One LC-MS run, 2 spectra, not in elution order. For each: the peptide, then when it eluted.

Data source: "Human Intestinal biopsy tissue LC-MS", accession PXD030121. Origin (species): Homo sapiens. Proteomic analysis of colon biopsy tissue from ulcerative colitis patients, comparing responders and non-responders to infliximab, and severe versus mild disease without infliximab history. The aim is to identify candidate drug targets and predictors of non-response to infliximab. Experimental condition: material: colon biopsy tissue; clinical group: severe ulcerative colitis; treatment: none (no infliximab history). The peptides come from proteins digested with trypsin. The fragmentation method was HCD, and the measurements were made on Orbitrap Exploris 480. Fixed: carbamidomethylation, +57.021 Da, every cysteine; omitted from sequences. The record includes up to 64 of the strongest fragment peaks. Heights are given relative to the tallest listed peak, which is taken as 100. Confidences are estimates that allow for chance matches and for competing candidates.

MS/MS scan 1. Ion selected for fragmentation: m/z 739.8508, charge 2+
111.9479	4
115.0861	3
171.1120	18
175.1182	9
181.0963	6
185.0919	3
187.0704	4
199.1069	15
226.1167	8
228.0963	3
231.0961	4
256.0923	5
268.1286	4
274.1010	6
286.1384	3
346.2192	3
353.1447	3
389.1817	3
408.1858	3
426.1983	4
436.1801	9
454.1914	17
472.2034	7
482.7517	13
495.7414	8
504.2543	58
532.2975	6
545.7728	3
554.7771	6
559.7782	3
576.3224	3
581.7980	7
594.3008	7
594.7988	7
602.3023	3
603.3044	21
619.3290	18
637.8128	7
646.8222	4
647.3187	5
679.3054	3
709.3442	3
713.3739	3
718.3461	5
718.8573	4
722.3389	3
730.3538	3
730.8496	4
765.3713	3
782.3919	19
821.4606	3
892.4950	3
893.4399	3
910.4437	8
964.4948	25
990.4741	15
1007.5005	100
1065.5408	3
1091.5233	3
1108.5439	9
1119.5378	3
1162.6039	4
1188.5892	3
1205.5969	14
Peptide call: EGSPTPQYSWK(carb)R
Posterior probability: 90%
Ions assigned: 171.1120 [internal PT-CO] | 175.1182 [y1] | 181.0963 [internal PT-H2O] | 185.0919 [internal SP] | 187.0704 [b2] | 199.1069 [internal PT] | 226.1167 [internal PQ] | 256.0923 [b3-H2O] | 268.1286 [internal SPT-H2O] | 274.1010 [b3] | 286.1384 [internal SPT] | 346.2192 [y2] | 353.1447 [b4-H2O] | 389.1817 [internal PQY] | 454.1914 [b5-H2O] | 472.2034 [b5] | 495.7414 [y7-NH3(2+)] | 504.2543 [y7(2+)] | 532.2975 [y3] | 545.7728 [y8-H2O(2+)] | 554.7771 [y8(2+)] | 594.3008 [y9-H2O(2+)] | 594.7988 [y9-H2O(2+) M+1] | 602.3023 [y4-NH3] | 603.3044 [y9(2+)] | 619.3290 [y4] | 637.8128 [y10-H2O(2+)] | 646.8222 [y10(2+)] | 647.3187 [y10(2+) M+1] | 679.3054 [b7-H2O] | 730.8496 [precursor-H2O(2+)] | 765.3713 [y5-NH3] | 782.3919 [y5] | 910.4437 [y6] | 990.4741 [y7-NH3] | 1007.5005 [y7] | 1091.5233 [y8-NH3] | 1108.5439 [y8] | 1205.5969 [y9]
Recorded at 27.4 min

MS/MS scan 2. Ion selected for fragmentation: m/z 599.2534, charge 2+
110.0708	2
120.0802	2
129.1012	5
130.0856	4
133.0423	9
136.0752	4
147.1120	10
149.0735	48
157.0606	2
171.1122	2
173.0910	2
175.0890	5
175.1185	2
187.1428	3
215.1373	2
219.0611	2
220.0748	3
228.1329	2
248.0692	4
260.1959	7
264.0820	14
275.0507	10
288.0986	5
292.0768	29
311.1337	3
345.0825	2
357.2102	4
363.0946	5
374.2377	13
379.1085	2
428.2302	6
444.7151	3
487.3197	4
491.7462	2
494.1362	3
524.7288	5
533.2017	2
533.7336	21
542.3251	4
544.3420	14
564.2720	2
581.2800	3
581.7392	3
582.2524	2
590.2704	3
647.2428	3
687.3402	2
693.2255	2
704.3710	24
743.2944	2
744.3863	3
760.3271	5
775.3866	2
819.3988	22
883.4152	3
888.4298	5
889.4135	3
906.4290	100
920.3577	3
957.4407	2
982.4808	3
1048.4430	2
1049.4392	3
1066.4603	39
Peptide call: MCSDCGLNLK
Posterior probability: 99%
Ions assigned: 129.1012 [y1-H2O] | 130.0856 [y1-NH3] | 133.0423 [Imm-C(cam)] | 147.1120 [y1] | 171.1122 [internal GL] | 220.0748 [internal CS-CO] | 228.1329 [internal LN] | 248.0692 [internal CS] | 260.1959 [y2] | 264.0820 [a2] | 292.0768 [b2] | 345.0825 [internal CSD-H2O] | 357.2102 [y3-NH3] | 363.0946 [internal CSD] | 374.2377 [y3] | 379.1085 [b3] | 444.7151 [y8-H2O(2+)] | 487.3197 [y4] | 494.1362 [b4] | 524.7288 [y9-H2O(2+)] | 533.7336 [y9(2+)] | 544.3420 [y5] | 687.3402 [y6-NH3] | 704.3710 [y6] | 819.3988 [y7] | 906.4290 [y8] | 1048.4430 [y9-H2O] | 1049.4392 [y9-NH3] | 1066.4603 [y9]
Recorded at 22.2 min